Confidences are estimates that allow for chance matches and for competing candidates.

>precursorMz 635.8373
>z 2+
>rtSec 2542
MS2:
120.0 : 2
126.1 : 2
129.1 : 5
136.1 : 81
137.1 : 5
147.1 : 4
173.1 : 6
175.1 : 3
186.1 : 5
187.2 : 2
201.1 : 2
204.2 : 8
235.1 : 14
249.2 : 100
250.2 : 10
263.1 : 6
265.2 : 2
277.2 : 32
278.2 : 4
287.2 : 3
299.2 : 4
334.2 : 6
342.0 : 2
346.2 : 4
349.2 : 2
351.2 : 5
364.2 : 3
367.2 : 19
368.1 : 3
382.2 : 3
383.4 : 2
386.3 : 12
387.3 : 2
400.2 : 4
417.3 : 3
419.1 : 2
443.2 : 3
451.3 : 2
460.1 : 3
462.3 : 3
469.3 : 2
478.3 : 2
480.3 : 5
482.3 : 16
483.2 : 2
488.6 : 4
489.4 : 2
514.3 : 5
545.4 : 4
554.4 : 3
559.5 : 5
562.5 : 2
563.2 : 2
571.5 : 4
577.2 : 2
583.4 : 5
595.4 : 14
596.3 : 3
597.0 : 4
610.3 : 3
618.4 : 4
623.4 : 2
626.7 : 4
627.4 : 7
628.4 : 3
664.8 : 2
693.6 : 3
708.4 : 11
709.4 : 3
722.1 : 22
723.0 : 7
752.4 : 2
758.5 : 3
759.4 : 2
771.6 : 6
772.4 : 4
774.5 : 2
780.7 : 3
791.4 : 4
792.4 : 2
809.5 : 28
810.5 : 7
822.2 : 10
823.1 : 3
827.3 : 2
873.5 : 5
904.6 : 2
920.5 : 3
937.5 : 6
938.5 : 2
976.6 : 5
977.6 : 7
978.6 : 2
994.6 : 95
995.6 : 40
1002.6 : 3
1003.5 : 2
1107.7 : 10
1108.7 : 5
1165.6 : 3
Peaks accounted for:
129.1  y1-H2O
147.1  y1
186.1  y2-H2O
204.2  y2
249.2  a2
277.2  b2
334.2  b3
349.2  y3-H2O
367.2  y3
368.1  y3 isotope
462.3  b4
469.3  y8++
482.3  y4
483.2  y4 isotope
577.2  y5-H2O
595.4  y5
596.3  y5 isotope
708.4  y6
709.4  y6 isotope
791.4  y7-H2O
809.5  y7
810.5  y7 isotope
904.6  b8
920.5  y8-NH3
937.5  y8
938.5  y8 isotope
976.6  y9-H2O
977.6  y9-NH3
978.6  y9-NH3 isotope
994.6  y9
995.6  y9 isotope
1107.7  y10
1108.7  y10 isotope
What it could be:
  YLGQTLLDYGK (prob. 99%)
Molecular formula: C59H91N13O18 | Calculated monoisotopic mass: 1269.6605 Da | Error: -0.4 ppm | Bond coverage: 10 of 10 | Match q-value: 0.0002 | Residues the ladder does not order: none

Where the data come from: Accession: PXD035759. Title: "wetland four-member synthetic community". Sample conditions: organism: Ruminiclostridium cellulolyticum + Desulfovibrio vulgaris + Methanospirillum hungatei + Methanosaeta concilii; strain: H10 + Hildenborough + JF-1 + GP6; material: cells (quad-culture cell pellet); medium: modified VM medium with 10 g/L cellulose. Proteins were proteolysed with trypsin. Run on LTQ Orbitrap Elite, fragmented with HCD. Fragment tolerance: 0.5 m/z.